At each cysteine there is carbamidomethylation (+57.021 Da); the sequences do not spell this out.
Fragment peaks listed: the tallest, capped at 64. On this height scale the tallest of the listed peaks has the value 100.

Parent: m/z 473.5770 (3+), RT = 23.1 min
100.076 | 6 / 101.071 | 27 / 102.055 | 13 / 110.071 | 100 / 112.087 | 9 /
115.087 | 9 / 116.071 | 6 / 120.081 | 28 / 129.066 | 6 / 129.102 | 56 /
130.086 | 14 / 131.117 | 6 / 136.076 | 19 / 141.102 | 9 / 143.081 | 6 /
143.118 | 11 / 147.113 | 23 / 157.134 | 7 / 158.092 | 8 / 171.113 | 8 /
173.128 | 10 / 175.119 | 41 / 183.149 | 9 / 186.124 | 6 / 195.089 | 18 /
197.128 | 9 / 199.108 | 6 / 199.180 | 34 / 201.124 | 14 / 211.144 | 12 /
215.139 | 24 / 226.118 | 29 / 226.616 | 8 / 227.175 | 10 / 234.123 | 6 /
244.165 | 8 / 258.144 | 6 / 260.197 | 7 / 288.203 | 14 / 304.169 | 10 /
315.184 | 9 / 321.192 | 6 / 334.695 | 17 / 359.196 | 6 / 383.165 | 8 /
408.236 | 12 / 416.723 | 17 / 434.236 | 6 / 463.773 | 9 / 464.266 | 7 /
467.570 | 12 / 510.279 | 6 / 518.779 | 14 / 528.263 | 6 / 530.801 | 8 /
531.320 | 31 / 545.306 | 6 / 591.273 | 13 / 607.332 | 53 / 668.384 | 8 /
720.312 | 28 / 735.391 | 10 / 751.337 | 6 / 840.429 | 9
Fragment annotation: {"175.119": "y1+", "531.320": "y5+", "668.384": "y6+", "334.695": "y6++", "840.429": "y8+", "518.779": "y10++", "195.089": "b2+", "383.165": "b4+", "751.337": "b8+", "158.092": "y1-NH3+", "467.570": "precursor-H2O+++", "258.144": "internal GSL", "110.071": "imm. H", "112.087": "imm. R-NH3"}
Proposed peptide: HGTSPVGDHGSLVR
Confidence: 90%
Modifications: none; Chemical formula: C59H95N21O20; Monoisotopic mass: 1417.7062 Da; Precursor error: +2.1 ppm; Bond coverage: 6 of 13; Residues whose order the peaks leave open: H1-G2, T3-S4, P5-V6, G7-D8, G10-V13

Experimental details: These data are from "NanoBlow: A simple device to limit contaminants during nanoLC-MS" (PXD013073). This sample is of Mus musculus origin. Experimental condition: material: brain tryptic digest; dose: 100 ng peptide injected. Enzyme: trypsin. MS instrument: Q Exactive | fragmentation: HCD.